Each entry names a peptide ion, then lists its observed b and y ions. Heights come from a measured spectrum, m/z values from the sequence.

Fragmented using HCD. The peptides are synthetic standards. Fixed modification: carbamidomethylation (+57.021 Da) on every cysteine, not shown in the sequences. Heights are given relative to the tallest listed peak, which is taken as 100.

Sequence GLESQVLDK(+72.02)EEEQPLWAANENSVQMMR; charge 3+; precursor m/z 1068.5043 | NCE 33
(171.113 21) [b2]; (175.119 60) [y1];
(300.155 23) [b3]; (437.200 23) [y3];
(565.258 16) [y4]; (865.402 43) [y7];
(994.444 31) [y8]; (1108.487 45) [y9];
(1179.525 89) [y10]; (1250.562 100) [y11];
(1436.641 62) [y12]

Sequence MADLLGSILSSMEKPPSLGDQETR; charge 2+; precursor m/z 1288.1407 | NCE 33
(175.119 8) [y1]; (276.167 7) [y2];
(405.209 3) [y3]; (533.268 17) [y4];
(705.316 14) [y6]; (818.400 4) [y7];
(905.432 5) [y8]; (1002.485 6) [y9];
(1099.538 100) [y10]

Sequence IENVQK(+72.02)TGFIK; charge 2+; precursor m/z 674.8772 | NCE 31
(147.113 55) [y1]; (243.134 100) [b2];
(260.197 29) [y2]; (357.177 90) [b3];
(383.229 11) [y6^2+]; (407.265 7) [y3];
(464.287 20) [y4]; (471.748 3) [b8^2+];
(553.814 3) [y9^2+]; (565.334 43) [y5];
(765.451 61) [y6]; (893.509 41) [y7];
(942.489 3) [b8]; (992.578 27) [y8];
(1106.620 55) [y9]; (1235.663 23) [y10]

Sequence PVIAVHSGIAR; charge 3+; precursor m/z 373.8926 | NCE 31
(175.119 100) [y1]; (180.124 2) [y3^2+];
(197.128 41) [b2]; (246.156 7) [y2];
(309.192 14) [b6^2+]; (320.680 53) [y6^2+];
(359.240 2) [y3]; (370.214 26) [y7^2+];
(381.219 9) [b8^2+]; (381.250 11) [b4];
(405.733 21) [y8^2+]; (416.262 27) [y4];
(462.275 41) [y9^2+]; (480.318 5) [b5];
(503.294 66) [y5]; (511.809 10) [y10^2+];
(640.353 44) [y6]; (739.421 9) [y7];
(810.458 19) [y8]; (923.542 2) [y9]

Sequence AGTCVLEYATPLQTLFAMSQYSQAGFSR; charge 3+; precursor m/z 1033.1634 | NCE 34
(129.066 8) [b2]; (175.119 42) [y1];
(230.114 11) [b3]; (262.151 20) [y2];
(409.219 17) [y3]; (466.241 37) [y4];
(489.213 21) [b5]; (537.278 57) [y5];
(602.297 12) [b6]; (665.337 16) [y6];
(731.339 22) [b7]; (752.369 81) [y7];
(894.403 27) [b8]; (915.432 84) [y8];
(965.440 27) [b9]; (1043.490 38) [y9];
(1066.487 29) [b10]; (1130.522 100) [y10];
(1261.563 77) [y11]; (1332.600 56) [y12];
(1479.669 67) [y13]; (1592.753 14) [y14];
(1693.800 14) [y15]

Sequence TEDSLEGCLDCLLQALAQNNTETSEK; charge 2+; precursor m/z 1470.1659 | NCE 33
(147.113 33) [y1]; (231.098 38) [b2];
(346.124 37) [b3]; (363.187 27) [y3];
(433.157 39) [b4]; (464.235 53) [y4];
(593.278 48) [y5]; (694.325 31) [y6];
(808.368 37) [y7]; (922.411 78) [y8];
(1050.470 39) [y9]; (1121.507 100) [y10];
(1234.591 52) [y11]; (1305.628 57) [y12];
(1433.687 33) [y13]

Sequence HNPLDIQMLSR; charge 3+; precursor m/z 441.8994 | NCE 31
(175.119 79) [y1]; (252.109 50) [b2];
(262.151 24) [y2]; (289.140 2) [b5^2+];
(317.671 10) [y5^2+]; (349.162 20) [b3];
(375.235 50) [y3]; (462.246 32) [b4];
(506.276 73) [y4]; (575.290 10) [b10^2+];
(577.273 100) [b5]; (634.334 30) [y5];
(690.357 6) [b6]; (818.416 13) [b7];
(862.445 10) [y7]; (949.456 1) [b8]